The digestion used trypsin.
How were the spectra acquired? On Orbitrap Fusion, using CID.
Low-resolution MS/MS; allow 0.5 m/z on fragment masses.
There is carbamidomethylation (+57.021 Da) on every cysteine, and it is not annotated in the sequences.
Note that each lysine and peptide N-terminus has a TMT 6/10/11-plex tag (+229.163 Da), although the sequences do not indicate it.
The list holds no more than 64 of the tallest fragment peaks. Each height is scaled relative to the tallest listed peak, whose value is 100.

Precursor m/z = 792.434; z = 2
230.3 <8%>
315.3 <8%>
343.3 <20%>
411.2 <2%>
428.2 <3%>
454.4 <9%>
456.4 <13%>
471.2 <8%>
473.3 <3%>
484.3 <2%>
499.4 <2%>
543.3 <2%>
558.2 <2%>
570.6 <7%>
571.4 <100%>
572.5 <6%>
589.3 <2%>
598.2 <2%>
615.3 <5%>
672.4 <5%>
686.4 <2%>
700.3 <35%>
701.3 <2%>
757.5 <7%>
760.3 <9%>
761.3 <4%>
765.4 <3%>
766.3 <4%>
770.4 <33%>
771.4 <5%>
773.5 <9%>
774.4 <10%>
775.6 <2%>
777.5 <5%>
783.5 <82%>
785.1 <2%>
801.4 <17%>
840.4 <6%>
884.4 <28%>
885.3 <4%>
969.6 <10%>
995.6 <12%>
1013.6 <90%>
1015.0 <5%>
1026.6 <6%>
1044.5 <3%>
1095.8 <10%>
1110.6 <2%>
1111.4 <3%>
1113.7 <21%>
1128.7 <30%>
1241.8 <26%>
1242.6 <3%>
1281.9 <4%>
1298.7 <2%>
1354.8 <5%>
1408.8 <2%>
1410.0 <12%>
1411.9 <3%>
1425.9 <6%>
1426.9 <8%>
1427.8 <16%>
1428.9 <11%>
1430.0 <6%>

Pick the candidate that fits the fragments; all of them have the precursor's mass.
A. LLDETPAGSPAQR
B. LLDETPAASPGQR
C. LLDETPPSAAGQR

A. b and y ions matched in the spectrum: 19 for A, 15 for B and 15 for C.

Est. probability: 99%
Fragment assignments:
* 471.2 = y4+
* 558.2 = y5+
* 615.3 = y6+
* 686.4 = y7+
* 884.4 = y9+
* 1013.6 = y10+
* 1128.7 = y11+
* 1241.8 = y12+
* 343.3 = b1+
* 456.4 = b2+
* 571.4 = b3+
* 700.3 = b4+
* 801.4 = b5+
* 969.6 = b7+
* 1026.6 = b8+
* 1113.7 = b9+
* 1281.9 = b11+
* 1410.0 = b12+
* 454.4 = y4-NH3+
* 765.4 = y8-H2O+
* 766.3 = y8-NH3+
* 995.6 = y10-H2O+
* 1110.6 = y11-H2O+
* 1111.4 = y11-NH3+
* 1095.8 = b9-H2O+
* 315.3 = a1+
* 543.3 = a3+
* 672.4 = a4+
* 773.5 = a5+
* 572.5 = b3+ 13C
* 701.3 = b4+ 13C
* 885.3 = y9+ 13C
* 1242.6 = y12+ 13C